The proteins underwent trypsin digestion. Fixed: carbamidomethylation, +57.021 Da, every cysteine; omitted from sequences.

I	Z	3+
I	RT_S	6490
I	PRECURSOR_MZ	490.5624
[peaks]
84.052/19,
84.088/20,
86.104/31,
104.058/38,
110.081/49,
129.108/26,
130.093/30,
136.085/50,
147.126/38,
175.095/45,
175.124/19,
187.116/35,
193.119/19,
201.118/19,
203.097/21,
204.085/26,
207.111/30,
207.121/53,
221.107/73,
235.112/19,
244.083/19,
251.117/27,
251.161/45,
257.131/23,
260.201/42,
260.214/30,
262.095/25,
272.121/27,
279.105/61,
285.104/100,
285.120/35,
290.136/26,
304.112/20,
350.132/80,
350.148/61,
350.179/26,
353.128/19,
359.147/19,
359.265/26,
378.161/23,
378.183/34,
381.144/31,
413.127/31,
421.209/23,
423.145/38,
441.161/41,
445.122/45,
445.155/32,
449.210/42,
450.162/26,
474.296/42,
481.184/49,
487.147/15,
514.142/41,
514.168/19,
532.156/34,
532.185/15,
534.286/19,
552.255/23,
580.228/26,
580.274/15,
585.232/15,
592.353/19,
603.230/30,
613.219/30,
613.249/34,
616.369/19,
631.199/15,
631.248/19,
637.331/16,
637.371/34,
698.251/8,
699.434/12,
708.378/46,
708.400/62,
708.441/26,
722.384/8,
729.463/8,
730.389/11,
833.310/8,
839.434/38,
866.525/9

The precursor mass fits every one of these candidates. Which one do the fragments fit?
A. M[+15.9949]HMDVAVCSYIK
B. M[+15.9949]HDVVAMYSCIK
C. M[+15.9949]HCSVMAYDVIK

C = M[+15.9949]HCSVMAYDVIK.

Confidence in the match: near certain, 99%
Assignments: 260.201 = y2+, 285.104 = b2+, 359.265 = y3+, 474.296 = y4+, 532.156 = b4+, 613.219 = b5-H2O+, 708.400 = y6+, 833.310 = b7+, 839.434 = y7+